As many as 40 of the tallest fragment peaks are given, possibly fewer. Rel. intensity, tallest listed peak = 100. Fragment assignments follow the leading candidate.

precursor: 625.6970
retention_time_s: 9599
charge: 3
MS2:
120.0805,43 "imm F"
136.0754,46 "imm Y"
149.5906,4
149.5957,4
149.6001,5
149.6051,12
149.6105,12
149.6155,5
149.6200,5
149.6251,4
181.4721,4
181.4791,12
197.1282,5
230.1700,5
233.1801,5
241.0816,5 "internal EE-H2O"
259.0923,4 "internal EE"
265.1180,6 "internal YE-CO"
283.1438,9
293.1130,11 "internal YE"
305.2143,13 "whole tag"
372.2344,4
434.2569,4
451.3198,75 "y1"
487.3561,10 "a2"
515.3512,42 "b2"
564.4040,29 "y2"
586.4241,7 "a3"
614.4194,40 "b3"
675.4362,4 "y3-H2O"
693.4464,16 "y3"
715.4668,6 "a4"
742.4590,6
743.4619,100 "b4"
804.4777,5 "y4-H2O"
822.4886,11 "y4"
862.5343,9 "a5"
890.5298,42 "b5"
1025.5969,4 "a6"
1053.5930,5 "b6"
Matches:
#1 [TMTpro]-PLVEFYEEIK[TMTpro] | 99%
Mods: a TMTpro tag on the N-terminus and a TMTpro tag on K10
Calculated mass: 1874.0686 Da
Mass error: +0.3 ppm
Matched intensity: 84%
Precursor neutral mass: 1874.069 Da

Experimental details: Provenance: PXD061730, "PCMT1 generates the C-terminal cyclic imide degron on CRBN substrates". Organisms in this study: Homo sapiens and Mus musculus. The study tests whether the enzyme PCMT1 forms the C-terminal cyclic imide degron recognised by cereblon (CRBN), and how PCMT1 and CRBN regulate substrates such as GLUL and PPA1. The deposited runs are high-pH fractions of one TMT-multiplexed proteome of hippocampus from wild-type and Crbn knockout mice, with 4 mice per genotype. Sample conditions: run type: fraction series; material: hippocampus; tmt channels: wild type and Crbn knockout mice (4 each); fraction: 10. Protease: trypsin. Spectra were recorded on Orbitrap Eclipse using HCD fragmentation.